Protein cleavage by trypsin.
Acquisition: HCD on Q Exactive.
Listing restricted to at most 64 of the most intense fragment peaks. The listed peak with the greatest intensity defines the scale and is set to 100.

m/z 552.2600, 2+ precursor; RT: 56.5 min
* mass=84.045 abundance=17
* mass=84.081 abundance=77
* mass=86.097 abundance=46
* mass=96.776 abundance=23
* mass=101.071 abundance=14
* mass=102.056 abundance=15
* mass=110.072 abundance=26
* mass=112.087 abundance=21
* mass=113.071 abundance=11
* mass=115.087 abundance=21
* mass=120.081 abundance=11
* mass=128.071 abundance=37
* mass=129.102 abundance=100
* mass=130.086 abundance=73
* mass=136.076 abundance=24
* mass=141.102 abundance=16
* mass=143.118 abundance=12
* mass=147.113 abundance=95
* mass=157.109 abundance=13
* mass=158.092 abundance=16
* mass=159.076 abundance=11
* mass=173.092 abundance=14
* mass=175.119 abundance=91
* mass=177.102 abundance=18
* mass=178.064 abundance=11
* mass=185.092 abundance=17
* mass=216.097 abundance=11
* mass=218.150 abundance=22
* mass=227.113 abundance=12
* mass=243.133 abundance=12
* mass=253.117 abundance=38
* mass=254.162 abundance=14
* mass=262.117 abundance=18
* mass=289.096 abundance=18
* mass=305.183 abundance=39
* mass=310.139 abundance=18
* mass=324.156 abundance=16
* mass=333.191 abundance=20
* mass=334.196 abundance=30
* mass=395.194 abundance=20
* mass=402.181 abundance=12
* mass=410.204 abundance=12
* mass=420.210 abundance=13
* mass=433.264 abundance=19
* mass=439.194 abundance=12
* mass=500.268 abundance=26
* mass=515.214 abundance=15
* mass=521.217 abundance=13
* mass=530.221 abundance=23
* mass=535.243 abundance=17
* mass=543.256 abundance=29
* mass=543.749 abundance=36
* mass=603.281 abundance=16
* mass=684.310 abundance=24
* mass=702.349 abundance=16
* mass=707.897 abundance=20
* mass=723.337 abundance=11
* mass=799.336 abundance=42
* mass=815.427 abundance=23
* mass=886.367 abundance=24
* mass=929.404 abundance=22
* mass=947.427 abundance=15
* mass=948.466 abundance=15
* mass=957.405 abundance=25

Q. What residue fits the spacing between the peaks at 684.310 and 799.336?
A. The gap amounts to 115.026; the matching residue is aspartate (D) at residue mass 115.027.

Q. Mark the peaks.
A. [(84.05, "Imm-E-H2O"), (84.08, "Imm-K-NH3"), (102.06, "Imm-E"), (112.09, "Imm-R-NH3"), (129.10, "y1-H2O"), (130.09, "y1-NH3"), (147.11, "y1"), (218.15, "y2"), (254.16, "b2"), (305.18, "y3"), (420.21, "y4"), (535.24, "y5"), (543.26, "precursor-H2O++"), (543.75, "precursor-NH3++"), (684.31, "b5"), (799.34, "b6"), (886.37, "b7"), (929.40, "y8-H2O"), (957.41, "b8")]

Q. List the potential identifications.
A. RPEWDDSAK, probability 0.99

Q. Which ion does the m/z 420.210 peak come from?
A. m/z 420.210: y4, the last 4 residues (DSAK), charge 1+.

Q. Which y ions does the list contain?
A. y1, y2, y3, y4 and y5.

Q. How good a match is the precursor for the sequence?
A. Error in ppm: +1.0 (calculated m/z 552.2594).

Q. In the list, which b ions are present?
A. b2, b5, b6, b7 and b8.